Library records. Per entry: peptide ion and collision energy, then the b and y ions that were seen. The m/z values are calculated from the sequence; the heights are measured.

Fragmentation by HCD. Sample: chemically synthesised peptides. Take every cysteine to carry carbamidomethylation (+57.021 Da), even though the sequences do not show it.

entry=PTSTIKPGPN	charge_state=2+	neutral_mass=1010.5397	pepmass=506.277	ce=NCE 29
m/z | INTENSITY | ion
199.108 | 570 | b2
230.114 | 120 | y2
286.140 | 40 | b3
287.135 | 40 | y3
384.188 | 690 | y4
387.187 | 80 | b4
440.250 | 50 | b9 2+
500.271 | 30 | b5
512.283 | 260 | y5
625.367 | 160 | y6
628.366 | 30 | b6
726.414 | 180 | y7
782.441 | 20 | b8
813.446 | 1000 | y8
914.494 | 560 | y9
//

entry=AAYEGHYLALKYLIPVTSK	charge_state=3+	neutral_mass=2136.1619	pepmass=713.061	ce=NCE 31
m/z | INTENSITY | ion
143.081 | 150 | b2
147.113 | 120 | y1
234.145 | 180 | y2
266.160 | 10 | y5 2+
306.145 | 100 | b3
335.193 | 240 | y3
434.261 | 20 | y4
435.187 | 40 | b4
488.730 | 20 | b9 2+
492.209 | 10 | b5
524.824 | 120 | y9 2+
531.314 | 1000 | y5
581.366 | 20 | y10 2+
609.319 | 30 | b11 2+
616.884 | 30 | y11 2+
629.268 | 60 | b6
644.398 | 330 | y6
690.851 | 140 | b12 2+
747.393 | 120 | b13 2+
754.958 | 60 | y13 2+
757.482 | 310 | y7
792.331 | 120 | b7
803.935 | 60 | b14 2+
823.487 | 100 | y14 2+
851.998 | 300 | y15 2+
901.996 | 10 | b16 2+
905.415 | 160 | b8
916.519 | 230 | y16 2+
920.545 | 520 | y8
976.452 | 320 | b9
998.051 | 240 | y17 2+
1033.570 | 30 | y18 2+
1048.640 | 100 | y9
1089.536 | 340 | b10
1161.724 | 30 | y10
1217.631 | 40 | b11
1232.761 | 40 | y11
1345.845 | 20 | y12
//

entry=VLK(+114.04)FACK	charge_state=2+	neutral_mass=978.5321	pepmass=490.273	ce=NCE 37
m/z | INTENSITY | ion
147.113 | 250 | y1
213.160 | 130 | b2
307.143 | 730 | y2
378.181 | 620 | y3
440.739 | 100 | y6 2+
455.298 | 150 | b3
525.249 | 1000 | y4
673.403 | 20 | b5
767.387 | 780 | y5
880.471 | 320 | y6
//

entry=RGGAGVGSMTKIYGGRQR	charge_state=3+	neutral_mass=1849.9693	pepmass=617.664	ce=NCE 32
m/z | INTENSITY | ion
175.119 | 1000 | y1
558.303 | 1000 | b12 2+
573.322 | 333 | y5
642.332 | 667 | b8
736.385 | 1000 | y6
773.372 | 667 | b9
838.936 | 333 | b17 2+
847.941 | 1000 | y17 2+
849.469 | 333 | y7
874.420 | 1000 | b10
//

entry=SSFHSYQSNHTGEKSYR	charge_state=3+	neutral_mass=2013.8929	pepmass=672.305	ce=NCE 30
m/z | INTENSITY | ion
175.119 | 140 | y1
420.714 | 80 | y7 2+
425.214 | 180 | y3
459.199 | 260 | b4
489.244 | 60 | y8 2+
546.231 | 70 | b5
553.309 | 160 | y4
588.247 | 170 | b10 2+
589.781 | 70 | y10 2+
653.810 | 50 | y11 2+
667.281 | 50 | b12 2+
682.352 | 70 | y5
709.294 | 50 | b6
735.342 | 300 | y12 2+
739.373 | 550 | y6
778.858 | 1000 | y13 2+
837.353 | 50 | b7
839.366 | 50 | b15 2+
840.421 | 520 | y7
847.388 | 480 | y14 2+
977.480 | 190 | y8
1038.427 | 70 | b9
//

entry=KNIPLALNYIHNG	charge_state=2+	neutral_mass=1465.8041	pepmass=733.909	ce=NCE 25
m/z | INTENSITY | ion
243.145 | 111 | b2
327.141 | 407 | y3
356.229 | 741 | b3
440.225 | 74 | y4
556.298 | 111 | y10 2+
566.366 | 74 | b5
603.289 | 74 | y5
612.840 | 74 | y11 2+
637.403 | 74 | b6
639.372 | 370 | b11 2+
696.393 | 296 | b12 2+
717.331 | 148 | y6
750.487 | 74 | b7
830.416 | 111 | y7
864.530 | 37 | b8
901.453 | 111 | y8
1027.594 | 74 | b9
1111.589 | 1000 | y10
1140.678 | 259 | b10
1224.674 | 74 | y11
1338.716 | 74 | y12
//

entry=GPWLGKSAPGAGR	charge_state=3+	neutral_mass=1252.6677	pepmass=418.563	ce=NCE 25
m/z | INTENSITY | ion
155.081 | 280 | b2
175.119 | 20 | y1
229.130 | 810 | y5 2+
232.140 | 20 | y2
264.648 | 20 | y6 2+
303.178 | 60 | y3
341.161 | 300 | b3
360.199 | 350 | y4
363.700 | 20 | b7 2+
372.212 | 60 | y8 2+
399.219 | 30 | b8 2+
400.722 | 520 | y9 2+
454.245 | 70 | b4
457.252 | 1000 | y5
511.266 | 30 | b5
528.289 | 120 | y6
550.304 | 640 | y11 2+
615.321 | 370 | y7
639.361 | 30 | b6
726.393 | 50 | b7
743.416 | 20 | y8
797.430 | 140 | b8
800.437 | 110 | y9
913.521 | 10 | y10
//

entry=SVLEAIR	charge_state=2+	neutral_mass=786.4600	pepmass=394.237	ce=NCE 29
m/z | INTENSITY | ion
175.119 | 80 | y1
187.108 | 240 | b2
288.203 | 20 | y2
300.192 | 20 | b3
301.187 | 30 | y5 2+
359.240 | 240 | y3
488.283 | 310 | y4
601.367 | 1000 | y5
//

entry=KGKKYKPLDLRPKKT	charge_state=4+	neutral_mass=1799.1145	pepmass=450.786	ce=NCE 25
m/z | INTENSITY | ion
120.066 | 167 | y1
356.557 | 167 | y9 3+
367.240 | 83 | b6 2+
371.750 | 1000 | y6 2+
518.328 | 83 | b13 3+
529.821 | 917 | b9 2+
534.332 | 333 | y9 2+
558.014 | 417 | y14 3+
561.026 | 333 | b14 3+
//

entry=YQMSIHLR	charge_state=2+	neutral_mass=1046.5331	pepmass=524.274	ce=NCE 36
m/z | INTENSITY | ion
175.119 | 160 | y1
288.203 | 100 | y2
292.129 | 270 | b2
378.713 | 10 | y6 2+
425.262 | 170 | y3
538.346 | 100 | y4
625.378 | 450 | y5
756.419 | 1000 | y6
884.477 | 140 | y7
//

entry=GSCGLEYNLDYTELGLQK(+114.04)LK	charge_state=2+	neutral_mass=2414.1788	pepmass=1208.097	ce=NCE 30
m/z | INTENSITY | ion
147.113 | 50 | y1
260.197 | 160 | y2
305.091 | 80 | b3
362.113 | 200 | b4
475.197 | 190 | b5
502.335 | 460 | y3
604.240 | 280 | b6
630.393 | 380 | y4
743.477 | 190 | y5
767.303 | 190 | b7
800.499 | 1000 | y6
881.346 | 130 | b8
906.481 | 70 | y14 2+
913.583 | 560 | y7
994.430 | 210 | b9
1042.625 | 420 | y8
1056.055 | 50 | y17 2+
1109.457 | 100 | b10
1136.070 | 50 | y18 2+
1143.673 | 660 | y9
1306.737 | 700 | y10
1421.763 | 760 | y11
1534.848 | 330 | y12
1648.891 | 380 | y13
1811.954 | 330 | y14
1940.996 | 110 | y15
//

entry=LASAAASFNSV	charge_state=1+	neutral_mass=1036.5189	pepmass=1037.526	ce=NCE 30
m/z | INTENSITY | ion
185.128 | 194 | b2
205.118 | 69 | y2
272.160 | 264 | b3
319.161 | 375 | y3
343.198 | 444 | b4
414.235 | 1000 | b5
466.230 | 222 | y4
485.272 | 500 | b6
553.262 | 153 | y5
572.304 | 292 | b7
624.299 | 167 | y6
695.336 | 83 | y7
719.372 | 125 | b8
766.373 | 28 | y8
833.415 | 97 | b9
853.405 | 28 | y9
920.447 | 111 | b10
//